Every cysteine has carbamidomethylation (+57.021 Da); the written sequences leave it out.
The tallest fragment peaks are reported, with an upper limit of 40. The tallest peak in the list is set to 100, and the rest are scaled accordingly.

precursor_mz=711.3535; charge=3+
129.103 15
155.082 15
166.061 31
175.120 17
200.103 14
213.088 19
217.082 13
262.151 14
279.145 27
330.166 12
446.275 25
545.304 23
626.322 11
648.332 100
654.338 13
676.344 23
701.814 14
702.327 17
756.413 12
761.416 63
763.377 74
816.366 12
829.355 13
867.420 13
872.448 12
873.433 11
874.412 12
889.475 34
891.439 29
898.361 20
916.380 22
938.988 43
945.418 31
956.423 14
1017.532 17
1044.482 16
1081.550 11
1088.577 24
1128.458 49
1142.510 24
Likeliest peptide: TDITEQQEVAQQISDAISR - high, 99%
Cleavages seen: 11 of 18 | Neutral mass: 2131.039 Da | Residues the ladder does not order: T1-D2, T4-E8, S14-D15, A16-I17
What each peak is:
175.120,y1
200.103,internal-AQ
217.082,b2
262.151,y2
330.166,b3
446.275,y4
648.332,y6
761.416,y7
872.448,y8-NH3
889.475,y8
945.418,b8
1017.532,y9
1044.482,b9
1088.577,y10

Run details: Sampled organism(s): Homo sapiens. Spectra were acquired by HCD fragmentation.